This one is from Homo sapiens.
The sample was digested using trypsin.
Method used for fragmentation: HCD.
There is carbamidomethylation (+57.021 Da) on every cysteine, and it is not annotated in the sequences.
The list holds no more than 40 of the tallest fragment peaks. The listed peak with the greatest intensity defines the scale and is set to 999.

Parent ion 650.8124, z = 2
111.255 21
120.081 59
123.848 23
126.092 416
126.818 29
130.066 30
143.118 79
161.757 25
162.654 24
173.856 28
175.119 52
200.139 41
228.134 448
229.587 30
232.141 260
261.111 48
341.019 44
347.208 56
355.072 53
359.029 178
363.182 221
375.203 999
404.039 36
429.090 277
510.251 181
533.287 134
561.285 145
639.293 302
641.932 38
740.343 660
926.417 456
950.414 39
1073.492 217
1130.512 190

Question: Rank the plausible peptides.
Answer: (ac)-KGFWTEFMGR, probable

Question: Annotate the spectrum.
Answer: {"immonium F": 120.08, "a1+": 143.12, "y1+": 175.12, "a2+": 200.14, "b2+": 228.13, "y2+": 232.14, "a3+": 347.21, "y3+": 363.18, "b3+": 375.20, "y4+": 510.25, "a4+": 533.29, "b4+": 561.29, "y5+": 639.29, "y6+": 740.34, "y7+": 926.42, "y8+": 1073.49, "y9+": 1130.51}

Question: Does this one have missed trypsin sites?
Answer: It contains 1, located after K1.

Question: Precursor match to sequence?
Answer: Computed m/z 650.8108, giving +2.5 ppm error.

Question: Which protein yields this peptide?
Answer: Pyridoxal phosphate phosphatase PHOSPHO2 (PHOSPHO2, Q8TCD6), residues 41 to 50.

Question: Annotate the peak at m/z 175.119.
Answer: The peak at m/z 175.119 is the ion y1+, which here means the last residue (R), charge 1+.